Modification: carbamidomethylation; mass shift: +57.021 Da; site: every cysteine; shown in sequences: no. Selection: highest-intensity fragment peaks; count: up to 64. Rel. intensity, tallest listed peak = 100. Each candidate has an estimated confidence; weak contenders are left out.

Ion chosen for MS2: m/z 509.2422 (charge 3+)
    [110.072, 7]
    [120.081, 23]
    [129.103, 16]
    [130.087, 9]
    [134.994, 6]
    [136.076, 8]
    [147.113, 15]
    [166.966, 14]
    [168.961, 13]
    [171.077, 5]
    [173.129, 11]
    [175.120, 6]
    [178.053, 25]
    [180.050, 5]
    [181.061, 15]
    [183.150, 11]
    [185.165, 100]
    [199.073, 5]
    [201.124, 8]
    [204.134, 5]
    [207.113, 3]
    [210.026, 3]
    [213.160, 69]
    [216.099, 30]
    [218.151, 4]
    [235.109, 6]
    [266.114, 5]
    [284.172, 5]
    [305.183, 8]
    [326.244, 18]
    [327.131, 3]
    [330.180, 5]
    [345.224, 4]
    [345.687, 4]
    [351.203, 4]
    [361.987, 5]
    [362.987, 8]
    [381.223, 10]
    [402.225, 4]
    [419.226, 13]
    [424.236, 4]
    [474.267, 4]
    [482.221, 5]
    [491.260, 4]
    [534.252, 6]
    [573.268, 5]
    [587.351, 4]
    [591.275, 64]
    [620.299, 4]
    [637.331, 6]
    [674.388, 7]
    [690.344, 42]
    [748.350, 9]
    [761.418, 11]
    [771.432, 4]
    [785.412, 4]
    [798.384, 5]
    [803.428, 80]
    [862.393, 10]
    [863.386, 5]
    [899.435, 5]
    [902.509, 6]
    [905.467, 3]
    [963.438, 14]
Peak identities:
mz,ion
147.113,y1
284.172,y2
381.223,y3
748.350,y6
862.393,y7
963.438,y8
482.221,y8++
216.099,b2
129.103,y1-H2O
130.087,y1-NH3
899.435,y8-CH4SO
573.268,y10-H2O++
199.073,b2-NH3
110.072,H immonium
120.081,F immonium
136.076,Y immonium
ID: SQFSLTNGM(+15.99)YPHK (99%)
Modifications: oxidation on M9; Matched intensity: 21%; Backbone bonds with an ion: 7 of 12; Protein's organism: Mus musculus; Stretches of unproven order: S1-Q2, F3-L5, G8-Y10

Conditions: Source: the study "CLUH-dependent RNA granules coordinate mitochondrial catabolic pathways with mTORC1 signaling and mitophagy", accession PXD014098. The sample analysed here came from Mus musculus. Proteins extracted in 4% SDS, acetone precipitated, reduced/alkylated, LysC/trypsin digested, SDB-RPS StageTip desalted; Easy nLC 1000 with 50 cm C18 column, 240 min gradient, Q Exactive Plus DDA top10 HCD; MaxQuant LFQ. Sample details: material: primary hepatocytes; genotype: liver-specific Cluh knockout. Proteins were cut into peptides with trypsin. The spectra were recorded with HCD fragmentation.